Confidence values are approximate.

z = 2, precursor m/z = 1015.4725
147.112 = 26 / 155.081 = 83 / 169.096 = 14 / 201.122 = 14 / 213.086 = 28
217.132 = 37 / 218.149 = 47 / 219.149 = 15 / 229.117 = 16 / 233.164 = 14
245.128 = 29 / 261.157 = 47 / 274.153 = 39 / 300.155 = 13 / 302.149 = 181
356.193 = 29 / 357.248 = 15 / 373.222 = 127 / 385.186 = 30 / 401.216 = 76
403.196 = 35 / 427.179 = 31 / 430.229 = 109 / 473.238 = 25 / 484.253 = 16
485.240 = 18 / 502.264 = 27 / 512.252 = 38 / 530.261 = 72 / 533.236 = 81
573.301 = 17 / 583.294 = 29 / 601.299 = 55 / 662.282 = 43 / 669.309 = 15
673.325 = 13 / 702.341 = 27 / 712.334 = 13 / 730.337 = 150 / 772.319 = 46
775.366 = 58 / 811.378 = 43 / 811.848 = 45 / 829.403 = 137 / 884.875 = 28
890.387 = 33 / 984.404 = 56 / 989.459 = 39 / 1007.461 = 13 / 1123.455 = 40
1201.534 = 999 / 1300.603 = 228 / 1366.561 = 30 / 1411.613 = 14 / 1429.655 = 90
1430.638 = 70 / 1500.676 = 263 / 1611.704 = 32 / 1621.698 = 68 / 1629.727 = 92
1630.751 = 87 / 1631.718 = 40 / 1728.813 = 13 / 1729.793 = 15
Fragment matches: 147.112 -> y_1, 155.081 -> b_2, 201.122 -> y_2-NH3, 213.086 -> internal PD, 217.132 -> internal PF-CO, 218.149 -> y_2, 229.117 -> internal VE, 245.128 -> internal PF, 274.153 -> a_3, 300.155 -> internal VEA, 302.149 -> b_3, 373.222 -> a_4, 401.216 -> b_4, 427.179 -> internal PDVD, 430.229 -> y_4, 473.238 -> internal PFVE, 502.264 -> a_5, 512.252 -> b_5-H2O, 530.261 -> b_5, 533.236 -> y_5, 573.301 -> a_6, 601.299 -> b_6, 662.282 -> y_6, 669.309 -> internal PDVDLE, 702.341 -> a_7, 712.334 -> b_7-H2O, 730.337 -> b_7, 775.366 -> y_7, 829.403 -> b_8, 890.387 -> y_8, 989.459 -> y_9, 1201.534 -> y_11, 1300.603 -> y_12, 1429.655 -> y_13, 1500.676 -> y_14, 1611.704 -> y_15-H2O, 1629.727 -> y_15
Interpretation: GPFVEAEVPDVDLECPDAK
Confidence: almost certain
Competing matches: none in contention
Chemical formula: C89H136N20O32S | Monoisotopic mass: 2028.9350 Da | Intensity explained: 79% | Backbone bonds with an ion: 15 of 18 | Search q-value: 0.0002 | Protein match: Neuroblast differentiation-associated protein AHNAK (AHNAK, Q09666) | Protein's organism: Homo sapiens | Precursor neutral mass: 2028.930 Da

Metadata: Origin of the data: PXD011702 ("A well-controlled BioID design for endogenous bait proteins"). The analysed material came from Homo sapiens. Experimental condition: strain: HCT116; material: cells; treatment: doxorubicin and biotin; dose: doxorubicin 1 µM; biotin 50 µM; time: 24 h; medium: McCoy's 5A with dialyzed FBS; extract: streptavidin enrichment of biotinylated proteins. Proteolysis: trypsin. Data were collected on Q Exactive. Processing: isotope clusters collapsed and converted to charge 1; other peaks left as measured.